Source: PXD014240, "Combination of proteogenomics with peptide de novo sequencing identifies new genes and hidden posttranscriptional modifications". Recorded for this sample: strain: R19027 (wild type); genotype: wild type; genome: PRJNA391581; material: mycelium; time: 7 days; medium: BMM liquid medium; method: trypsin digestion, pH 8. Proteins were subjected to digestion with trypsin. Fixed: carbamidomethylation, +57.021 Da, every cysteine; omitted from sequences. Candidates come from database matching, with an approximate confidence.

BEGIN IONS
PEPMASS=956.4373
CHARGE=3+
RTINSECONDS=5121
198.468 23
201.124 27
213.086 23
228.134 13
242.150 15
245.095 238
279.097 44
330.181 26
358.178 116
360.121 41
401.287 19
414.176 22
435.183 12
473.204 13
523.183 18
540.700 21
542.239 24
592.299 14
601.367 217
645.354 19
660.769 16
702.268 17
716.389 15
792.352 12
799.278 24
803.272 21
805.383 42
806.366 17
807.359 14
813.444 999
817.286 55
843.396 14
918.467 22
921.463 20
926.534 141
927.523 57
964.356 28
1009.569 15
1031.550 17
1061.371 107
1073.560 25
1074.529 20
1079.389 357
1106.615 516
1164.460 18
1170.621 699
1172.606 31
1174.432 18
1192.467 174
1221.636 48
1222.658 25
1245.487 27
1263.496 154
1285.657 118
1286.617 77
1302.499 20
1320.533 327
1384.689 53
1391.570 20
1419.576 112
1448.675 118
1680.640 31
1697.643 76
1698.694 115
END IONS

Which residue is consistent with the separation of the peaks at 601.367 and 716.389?
The gap equals 115.022 and corresponds to aspartate (D), which has a residue mass of 115.027.

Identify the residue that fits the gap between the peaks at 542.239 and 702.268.
With a residue mass of 160.031, cysteine (C) with carbamidomethylation matches the gap of 160.029.

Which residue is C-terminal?
Residue: arginine (R).

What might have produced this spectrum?
EFHQCDFDIAGVYDPM[Oxidation]IPDAEILR - near certain

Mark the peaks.
y7 813.44
y10 1170.62
y10-CH4SO 1106.62
b8 1079.39
b11 1320.53
int. PM[Oxidation] 245.10
y5 601.37
b9 1192.47
b10 1263.50
y8 926.53
y11 1285.66
int. PM[Oxidation]I 358.18
b12 1419.58
b8-H2O 1061.37
b6 817.29
int. YD 279.10
int. DPM[Oxidation] 360.12
b14-NH3 1680.64
b7 964.36
b10-H2O 1245.49
y9 1073.56
b4 542.24
b6-H2O 799.28
int. DP 213.09
b3 414.18
b11-H2O 1302.50
y19-H2O++ 1074.53
y3 401.29
int. YDPM[Oxidation] 523.18
b5 702.27
b11++ 660.77
y6 716.39
int. IAG 242.15
y9-CH4SO 1009.57
int. DPM[Oxidation]I 473.20
int. AGV 228.13

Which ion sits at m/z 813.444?
The signal at m/z 813.444 corresponds to y7, namely the last 7 residues (PDAEILR), charge 1+.

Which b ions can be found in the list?
b3, b4, b5, b6, b7, b8, b9, b10, b11 and b12.